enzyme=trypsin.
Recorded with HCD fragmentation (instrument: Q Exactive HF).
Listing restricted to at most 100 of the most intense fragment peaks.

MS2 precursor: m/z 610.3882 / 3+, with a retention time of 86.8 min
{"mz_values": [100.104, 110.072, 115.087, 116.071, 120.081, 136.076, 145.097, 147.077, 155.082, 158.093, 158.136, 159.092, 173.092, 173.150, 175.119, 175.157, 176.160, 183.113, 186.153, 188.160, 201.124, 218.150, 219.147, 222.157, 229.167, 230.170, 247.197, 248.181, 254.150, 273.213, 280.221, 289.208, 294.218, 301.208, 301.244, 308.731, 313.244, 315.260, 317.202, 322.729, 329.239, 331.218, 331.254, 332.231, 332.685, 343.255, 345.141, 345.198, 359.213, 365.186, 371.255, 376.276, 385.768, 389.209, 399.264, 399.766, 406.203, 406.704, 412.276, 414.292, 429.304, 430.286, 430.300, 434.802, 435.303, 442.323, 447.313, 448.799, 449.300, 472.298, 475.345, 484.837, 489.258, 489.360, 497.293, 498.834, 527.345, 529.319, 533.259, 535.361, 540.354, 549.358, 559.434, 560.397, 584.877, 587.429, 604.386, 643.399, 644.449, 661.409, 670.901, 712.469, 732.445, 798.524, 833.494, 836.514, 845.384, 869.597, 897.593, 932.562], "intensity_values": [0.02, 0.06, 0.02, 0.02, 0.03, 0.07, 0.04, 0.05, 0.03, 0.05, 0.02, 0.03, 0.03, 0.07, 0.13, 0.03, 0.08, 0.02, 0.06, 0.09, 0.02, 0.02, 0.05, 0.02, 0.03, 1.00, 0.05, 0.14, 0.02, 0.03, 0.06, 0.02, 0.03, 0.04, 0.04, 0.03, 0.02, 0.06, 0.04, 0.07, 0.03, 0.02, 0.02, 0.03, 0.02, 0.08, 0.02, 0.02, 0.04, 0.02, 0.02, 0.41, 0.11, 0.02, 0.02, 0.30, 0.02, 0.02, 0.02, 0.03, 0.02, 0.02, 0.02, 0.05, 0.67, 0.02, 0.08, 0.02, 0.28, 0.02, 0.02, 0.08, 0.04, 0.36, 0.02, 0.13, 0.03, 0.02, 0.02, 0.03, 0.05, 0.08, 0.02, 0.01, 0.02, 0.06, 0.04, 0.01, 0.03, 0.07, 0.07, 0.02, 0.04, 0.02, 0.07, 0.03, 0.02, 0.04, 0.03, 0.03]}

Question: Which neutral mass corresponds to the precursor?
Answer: Multiplying (m/z − 1.00728) by 3 gives a neutral mass of 1828.143 Da.

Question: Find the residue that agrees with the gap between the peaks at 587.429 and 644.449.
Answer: Subtraction gives 57.020, which matches the residue mass of glycine (G) (57.021).

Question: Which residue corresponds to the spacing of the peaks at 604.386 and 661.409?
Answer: The match is glycine (G): gap 57.023, residue mass 57.021.

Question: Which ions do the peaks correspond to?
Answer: 376.276 = y1, 489.360 = y2, 604.386 = y3, 661.409 = y4, 732.445 = y5, 833.494 = y6, 932.562 = y7, 587.429 = b1, 294.218 = b1++, 644.449 = b2, 322.729 = b2++, 371.255 = b3++, 798.524 = b4, 399.766 = b4++, 897.593 = b5, 449.300 = b5++, 498.834 = b6++, 549.358 = b7++, 584.877 = b8++, 670.901 = b10++, 643.399 = y4-H2O, 540.354 = b7-H2O++, 559.434 = a1, 869.597 = a5, 254.150 = internal PGV, 345.141 = internal TAGD, 230.170 = whole tag

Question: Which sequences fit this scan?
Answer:
1. (+229.16)-K(+229.16)GPGVVTAGDIK(+229.16), 99%

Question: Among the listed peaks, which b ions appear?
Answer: b1, b2, b3, b4, b5, b6, b7, b8 and b10.

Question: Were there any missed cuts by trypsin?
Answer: 1 altogether: after K1.

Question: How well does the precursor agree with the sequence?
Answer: Theoretical m/z 610.3870; mass error +2.0 ppm.

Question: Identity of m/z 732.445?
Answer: m/z 732.445 is labelled y5, which refers to the last 5 residues (AGDIK), charge 1+.